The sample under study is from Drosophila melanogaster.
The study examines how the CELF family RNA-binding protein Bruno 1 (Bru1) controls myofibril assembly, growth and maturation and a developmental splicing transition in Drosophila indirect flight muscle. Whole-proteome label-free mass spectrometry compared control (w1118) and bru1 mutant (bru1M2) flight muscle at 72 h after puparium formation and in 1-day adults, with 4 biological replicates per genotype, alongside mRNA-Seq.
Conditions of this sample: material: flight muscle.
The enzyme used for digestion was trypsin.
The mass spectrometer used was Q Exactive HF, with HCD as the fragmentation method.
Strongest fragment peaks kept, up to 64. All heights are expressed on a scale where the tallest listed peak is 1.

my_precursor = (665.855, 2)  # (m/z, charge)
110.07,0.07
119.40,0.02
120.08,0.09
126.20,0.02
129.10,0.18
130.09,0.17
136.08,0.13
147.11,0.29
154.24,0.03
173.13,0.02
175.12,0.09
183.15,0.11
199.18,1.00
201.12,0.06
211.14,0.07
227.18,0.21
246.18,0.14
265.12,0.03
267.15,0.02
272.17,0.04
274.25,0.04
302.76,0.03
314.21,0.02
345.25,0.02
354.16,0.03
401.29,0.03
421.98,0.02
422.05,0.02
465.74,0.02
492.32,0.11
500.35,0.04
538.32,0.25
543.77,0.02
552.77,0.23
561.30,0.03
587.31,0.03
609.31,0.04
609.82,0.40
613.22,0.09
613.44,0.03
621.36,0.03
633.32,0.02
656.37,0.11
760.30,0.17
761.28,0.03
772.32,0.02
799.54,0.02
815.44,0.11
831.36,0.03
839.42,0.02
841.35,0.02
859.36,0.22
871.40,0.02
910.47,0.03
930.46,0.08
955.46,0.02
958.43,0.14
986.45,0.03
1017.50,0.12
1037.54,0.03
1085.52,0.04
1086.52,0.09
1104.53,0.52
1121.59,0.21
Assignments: [(147.11, "y1 +K"), (246.18, "y2 +V"), (345.25, "y3 +V"), (492.32, "y4 +F"), (621.36, "y5 +E"), (815.44, "y7 +GH"), (930.46, "y8 +D"), (465.74, "y8++"), (1017.50, "y9 +S"), (1104.53, "y10 +S"), (552.77, "y10++"), (609.31, "y11++ +I"), (227.18, "b2 +LI"), (314.21, "b3 +S"), (986.45, "b9"), (1085.52, "b10 +V"), (129.10, "y1-H2O"), (130.09, "y1-NH3"), (1086.52, "y10-H2O"), (543.77, "y10-H2O++"), (199.18, "a2"), (173.13, "internal IS-CO"), (201.12, "internal IS"), (110.07, "imm H"), (120.08, "imm F")]
Matches:
1. LISSDGHEFVVK (0.99)
Bond coverage: 10 of 11